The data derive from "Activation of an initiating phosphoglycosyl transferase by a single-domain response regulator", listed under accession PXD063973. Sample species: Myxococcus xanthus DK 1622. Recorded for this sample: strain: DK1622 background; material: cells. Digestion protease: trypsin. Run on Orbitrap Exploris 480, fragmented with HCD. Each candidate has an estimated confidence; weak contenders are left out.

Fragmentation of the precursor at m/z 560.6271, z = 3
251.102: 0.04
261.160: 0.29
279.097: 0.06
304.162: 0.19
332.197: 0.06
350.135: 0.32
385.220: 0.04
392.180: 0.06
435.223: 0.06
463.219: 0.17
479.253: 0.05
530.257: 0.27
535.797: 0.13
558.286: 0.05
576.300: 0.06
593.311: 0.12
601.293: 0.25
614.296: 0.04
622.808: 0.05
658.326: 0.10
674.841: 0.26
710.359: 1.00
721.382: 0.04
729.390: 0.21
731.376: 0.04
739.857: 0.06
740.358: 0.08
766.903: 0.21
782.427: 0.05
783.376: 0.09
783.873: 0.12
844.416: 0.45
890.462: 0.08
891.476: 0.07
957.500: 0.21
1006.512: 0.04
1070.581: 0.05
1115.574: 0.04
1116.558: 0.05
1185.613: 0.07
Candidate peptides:
1. FLAYDLIDKAPEER | confident
Molecular formula: C77H118N18O24; Error: +1.7 ppm; Share of listed intensity explained: 79%; Bonds covered: 11 of 13; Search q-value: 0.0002; Measured neutral mass: 1678.859 Da; Cleavage: one end was not made by the enzyme
Annotated peaks: 251.10 int YD-CO; 261.16 b2; 279.10 int YD; 304.16 y2; 332.20 b3; 350.14 int AYD; 392.18 int YDL; 463.22 int LAYD; 479.25 y8²⁺; 530.26 y4; 535.80 y9²⁺; 593.31 y10²⁺; 601.29 y5; 674.84 y11²⁺; 710.36 y12²⁺; 729.39 y6; 766.90 y13²⁺; 844.42 y7; 957.50 y8; 1070.58 y9; 1185.61 y10